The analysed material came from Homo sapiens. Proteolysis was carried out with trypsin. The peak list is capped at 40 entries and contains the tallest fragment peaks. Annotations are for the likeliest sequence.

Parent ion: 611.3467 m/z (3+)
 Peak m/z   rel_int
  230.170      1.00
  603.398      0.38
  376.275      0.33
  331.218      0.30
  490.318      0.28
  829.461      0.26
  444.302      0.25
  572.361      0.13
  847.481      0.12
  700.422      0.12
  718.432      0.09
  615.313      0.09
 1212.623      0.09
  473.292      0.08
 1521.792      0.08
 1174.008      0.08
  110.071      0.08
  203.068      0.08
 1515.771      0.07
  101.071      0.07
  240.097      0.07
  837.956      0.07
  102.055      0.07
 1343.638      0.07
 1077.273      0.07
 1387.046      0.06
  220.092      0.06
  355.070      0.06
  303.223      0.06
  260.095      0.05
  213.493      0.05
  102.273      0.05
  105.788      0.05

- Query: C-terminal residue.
  The residue is lysine (K).

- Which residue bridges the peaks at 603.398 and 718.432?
  The gap is 115.034, which matches aspartate (D), residue mass 115.027.

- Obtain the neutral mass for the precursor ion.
  The m/z less the proton mass (1.00728), all multiplied by 3, is 1831.018 Da.

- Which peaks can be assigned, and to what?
  101.071 → Imm-Q
102.055 → Imm-E
230.170 → cleaved tag
303.223 → a1+
331.218 → b1+
376.275 → y1+
444.302 → b2+
473.292 → y2-NH3+
490.318 → y2+
572.361 → b3+
603.398 → y3+
615.313 → b8++
700.422 → b4+
718.432 → y4+
829.461 → b5+
847.481 → y5+

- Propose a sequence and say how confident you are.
  1) (tmt)-TLQQEREDLNK(tmt)	confident, 99%

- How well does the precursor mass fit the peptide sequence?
  The m/z should be 611.3475 in theory, so the error is -1.2 ppm.